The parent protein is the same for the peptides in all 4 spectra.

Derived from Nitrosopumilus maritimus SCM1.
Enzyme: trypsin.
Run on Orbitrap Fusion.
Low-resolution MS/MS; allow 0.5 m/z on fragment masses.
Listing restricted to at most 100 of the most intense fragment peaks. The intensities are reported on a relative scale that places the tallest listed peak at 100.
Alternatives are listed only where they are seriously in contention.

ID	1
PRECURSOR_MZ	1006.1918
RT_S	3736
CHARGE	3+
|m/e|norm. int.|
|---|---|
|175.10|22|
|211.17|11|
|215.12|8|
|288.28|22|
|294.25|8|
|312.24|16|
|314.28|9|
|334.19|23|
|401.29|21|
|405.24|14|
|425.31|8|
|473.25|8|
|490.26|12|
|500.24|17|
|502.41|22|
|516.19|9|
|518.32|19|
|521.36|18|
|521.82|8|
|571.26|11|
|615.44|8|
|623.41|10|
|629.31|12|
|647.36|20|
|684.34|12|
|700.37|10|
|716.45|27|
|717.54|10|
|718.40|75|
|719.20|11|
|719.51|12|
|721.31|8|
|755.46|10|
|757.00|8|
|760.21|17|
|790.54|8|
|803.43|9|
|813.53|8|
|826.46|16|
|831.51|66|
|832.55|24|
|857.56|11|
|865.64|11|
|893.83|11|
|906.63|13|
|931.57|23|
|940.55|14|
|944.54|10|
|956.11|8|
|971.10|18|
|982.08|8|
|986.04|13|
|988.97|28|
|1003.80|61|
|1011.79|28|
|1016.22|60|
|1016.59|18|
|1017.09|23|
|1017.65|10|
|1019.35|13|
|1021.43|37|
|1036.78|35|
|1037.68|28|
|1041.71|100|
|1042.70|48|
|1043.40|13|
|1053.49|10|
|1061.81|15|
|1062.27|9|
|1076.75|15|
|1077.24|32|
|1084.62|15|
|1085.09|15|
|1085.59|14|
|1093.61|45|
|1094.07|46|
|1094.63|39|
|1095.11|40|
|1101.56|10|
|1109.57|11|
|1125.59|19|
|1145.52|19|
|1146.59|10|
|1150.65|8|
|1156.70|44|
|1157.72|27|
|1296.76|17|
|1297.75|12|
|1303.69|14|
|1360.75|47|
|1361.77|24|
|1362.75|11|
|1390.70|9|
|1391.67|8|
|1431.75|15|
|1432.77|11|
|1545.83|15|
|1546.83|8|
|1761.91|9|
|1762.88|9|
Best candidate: FADALEAIPLTLSENAGM(ox)DPIDTLTLLR 99%
Assigned peaks:
1041.71 → y9
718.40 → b7
831.51 → y7 or b8
1042.70 → y9 M+1
1360.75 → y12
1093.61 → y20++ or b21++
1156.70 → y10
1036.78 → b20++ or y19-NH3++
988.97 → b19++ or y18++
1157.72 → y10 M+1
716.45 → y6 or y13++
1361.77 → y12 M+1
334.19 → b3
502.41 → y4
288.28 → y2
175.10 → y1
401.29 → y3
647.36 → b6
518.32 → b5
521.36 → y9++ or b10++
500.24 → b5-H2O
1431.75 → y13
1545.83 → y14
1084.62 → b21-H2O++ or y20-H2O++
1303.69 → y11
405.24 → b4
629.31 → b6-H2O
490.26 → a5
857.56 → b17++
719.20 → b7 M+1
1432.77 → y13 M+1
700.37 → b7-H2O
944.54 → y8
803.43 → a8
1762.88 → y16 M+1
1761.91 → y16
1546.83 → y14 M+1
813.53 → y7-H2O or b8-H2O
615.44 → y5

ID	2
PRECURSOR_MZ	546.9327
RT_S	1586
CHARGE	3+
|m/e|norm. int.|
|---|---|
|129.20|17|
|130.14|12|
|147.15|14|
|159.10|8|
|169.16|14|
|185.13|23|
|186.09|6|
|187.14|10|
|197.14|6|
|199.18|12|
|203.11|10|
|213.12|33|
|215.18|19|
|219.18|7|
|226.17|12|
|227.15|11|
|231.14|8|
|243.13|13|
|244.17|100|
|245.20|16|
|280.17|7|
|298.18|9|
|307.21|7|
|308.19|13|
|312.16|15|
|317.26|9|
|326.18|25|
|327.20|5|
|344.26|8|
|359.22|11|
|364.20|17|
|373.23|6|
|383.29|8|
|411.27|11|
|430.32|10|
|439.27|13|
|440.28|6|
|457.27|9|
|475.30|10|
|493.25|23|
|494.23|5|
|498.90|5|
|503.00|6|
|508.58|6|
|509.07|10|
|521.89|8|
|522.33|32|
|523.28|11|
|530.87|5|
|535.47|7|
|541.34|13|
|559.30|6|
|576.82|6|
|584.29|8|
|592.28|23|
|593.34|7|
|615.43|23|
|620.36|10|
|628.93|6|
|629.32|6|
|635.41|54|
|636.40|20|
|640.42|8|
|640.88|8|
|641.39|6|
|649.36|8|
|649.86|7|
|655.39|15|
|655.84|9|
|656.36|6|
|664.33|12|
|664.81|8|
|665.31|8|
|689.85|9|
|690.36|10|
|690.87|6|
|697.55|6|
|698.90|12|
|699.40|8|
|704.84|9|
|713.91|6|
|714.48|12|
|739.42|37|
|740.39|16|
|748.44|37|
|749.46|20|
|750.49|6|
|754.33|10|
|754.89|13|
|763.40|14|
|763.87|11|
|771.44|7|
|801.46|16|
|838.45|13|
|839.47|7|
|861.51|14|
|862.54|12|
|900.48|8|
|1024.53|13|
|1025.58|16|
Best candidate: IEEDKWVFVEGC(cam)K 99%
Assigned peaks:
244.17 → b4++
739.42 → y6
615.43 → b5
493.25 → y4
592.28 → y5
215.18 → a2
364.20 → y3
801.46 → b6
740.39 → y6 M+1
147.15 → y1
763.40 → y12++
1024.53 → y8
838.45 → y7
308.19 → b5++
243.13 → b2
698.90 → y11++
900.48 → b7
344.26 → a3
159.10 → imm(W)
593.34 → y5 M+1
839.47 → y7 M+1
307.21 → y2
629.32 → b10-H2O++
576.82 → y9++
494.23 → y4 M+1

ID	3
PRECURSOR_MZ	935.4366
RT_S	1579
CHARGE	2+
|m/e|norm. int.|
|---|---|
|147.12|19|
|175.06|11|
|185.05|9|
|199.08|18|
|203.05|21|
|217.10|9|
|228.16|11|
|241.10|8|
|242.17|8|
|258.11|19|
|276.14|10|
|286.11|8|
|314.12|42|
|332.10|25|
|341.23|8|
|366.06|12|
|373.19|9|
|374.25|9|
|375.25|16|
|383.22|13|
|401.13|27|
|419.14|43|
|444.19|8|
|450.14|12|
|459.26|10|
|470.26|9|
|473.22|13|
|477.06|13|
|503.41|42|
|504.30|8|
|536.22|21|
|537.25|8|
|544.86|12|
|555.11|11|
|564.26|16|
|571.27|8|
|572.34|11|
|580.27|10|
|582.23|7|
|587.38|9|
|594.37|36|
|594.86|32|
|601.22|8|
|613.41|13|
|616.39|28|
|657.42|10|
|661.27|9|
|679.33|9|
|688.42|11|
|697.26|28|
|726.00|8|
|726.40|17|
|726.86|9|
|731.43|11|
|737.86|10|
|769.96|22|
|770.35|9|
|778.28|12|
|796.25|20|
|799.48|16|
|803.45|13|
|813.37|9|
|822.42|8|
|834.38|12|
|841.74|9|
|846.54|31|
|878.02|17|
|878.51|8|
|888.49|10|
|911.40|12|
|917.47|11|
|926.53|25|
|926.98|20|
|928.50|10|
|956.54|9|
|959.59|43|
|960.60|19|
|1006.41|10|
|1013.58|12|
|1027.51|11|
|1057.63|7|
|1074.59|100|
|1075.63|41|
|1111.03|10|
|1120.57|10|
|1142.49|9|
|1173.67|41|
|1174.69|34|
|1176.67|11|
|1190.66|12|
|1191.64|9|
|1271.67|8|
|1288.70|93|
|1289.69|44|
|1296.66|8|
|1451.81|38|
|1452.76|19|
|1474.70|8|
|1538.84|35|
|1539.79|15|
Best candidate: DSESYDVDIDDIKVEK 99%
Assigned peaks:
1074.59 → y9
1288.70 → y11
1289.69 → y11 M+1
959.59 → y8
419.14 → b4
503.41 → y4
314.12 → b3-H2O
1075.63 → y9 M+1
1173.67 → y10
1451.81 → y12
1538.84 → y13
1174.69 → y10 M+1
846.54 → y7
697.26 → b6
616.39 → y5
401.13 → b4-H2O
332.10 → b3
926.53 → parent-H2O++
769.96 → y13++
203.05 → b2
796.25 → b7
1452.76 → y12 M+1
147.12 → y1
960.60 → y8 M+1
878.02 → y15++
726.40 → y12++
564.26 → b5-H2O
375.25 → y3
1539.79 → y13 M+1
911.40 → b8
778.28 → b7-H2O
731.43 → y6
175.06 → a2
276.14 → y2
1006.41 → b9-H2O
679.33 → b6-H2O
185.05 → b2-H2O
587.38 → y10++
1271.67 → y11-NH3
504.30 → y4 M+1
582.23 → b5
1057.63 → y9-NH3

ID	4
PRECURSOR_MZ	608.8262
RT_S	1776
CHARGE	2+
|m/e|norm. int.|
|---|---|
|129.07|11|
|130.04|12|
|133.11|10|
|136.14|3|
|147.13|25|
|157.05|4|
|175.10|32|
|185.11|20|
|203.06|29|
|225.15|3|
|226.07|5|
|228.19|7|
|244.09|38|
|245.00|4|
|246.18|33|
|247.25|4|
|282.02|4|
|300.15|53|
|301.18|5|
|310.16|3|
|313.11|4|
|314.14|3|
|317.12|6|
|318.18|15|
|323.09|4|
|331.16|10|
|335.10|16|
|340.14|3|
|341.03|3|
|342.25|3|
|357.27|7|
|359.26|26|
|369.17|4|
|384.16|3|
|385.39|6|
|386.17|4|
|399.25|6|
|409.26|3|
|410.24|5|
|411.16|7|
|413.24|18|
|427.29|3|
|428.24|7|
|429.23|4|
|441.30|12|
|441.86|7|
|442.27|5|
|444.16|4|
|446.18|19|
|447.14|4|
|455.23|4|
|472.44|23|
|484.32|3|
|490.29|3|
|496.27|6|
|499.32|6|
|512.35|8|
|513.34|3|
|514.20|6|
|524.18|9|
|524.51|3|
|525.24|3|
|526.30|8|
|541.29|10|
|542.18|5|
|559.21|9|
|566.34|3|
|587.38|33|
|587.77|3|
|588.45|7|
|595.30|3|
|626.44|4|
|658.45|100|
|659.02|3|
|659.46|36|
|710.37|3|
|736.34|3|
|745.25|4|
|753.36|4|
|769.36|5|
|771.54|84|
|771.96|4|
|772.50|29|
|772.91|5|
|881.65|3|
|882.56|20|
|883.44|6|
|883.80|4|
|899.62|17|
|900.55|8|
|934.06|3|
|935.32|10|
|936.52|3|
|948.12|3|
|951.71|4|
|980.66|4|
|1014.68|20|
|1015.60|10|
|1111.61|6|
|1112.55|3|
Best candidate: DSDQLADIIVK 99%
Assigned peaks:
658.45 → y6
771.54 → y7
300.15 → b3-H2O
246.18 → y2
587.38 → y5
175.10 → a2
203.06 → b2
359.26 → y3
147.13 → y1
472.44 → y4
882.56 → y8-NH3
1014.68 → y9
185.11 → b2-H2O
446.18 → b4
899.62 → y8
318.18 → b3
441.30 → y8-H2O++
130.04 → y1-NH3
129.07 → y1-H2O
1015.60 → y9 M+1
541.29 → b5-H2O
559.21 → b5
900.55 → y8 M+1
428.24 → b4-H2O
228.19 → y2-H2O
883.44 → y8-NH3 M+1
447.14 → b4 M+1
745.25 → b7
881.65 → y8-H2O

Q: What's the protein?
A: Thermosome (Nmar_1792, A9A3Y8).

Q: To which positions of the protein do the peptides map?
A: DSDQLADIIVK (174-184), DSESYDVDIDDIKVEK (193-208), IEEDKWVFVEGCK (359-371), FADALEAIPLTLSENAGMDPIDTLTLLR (444-471).

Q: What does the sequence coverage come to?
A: Covered: 68 of 570 residues = 12%.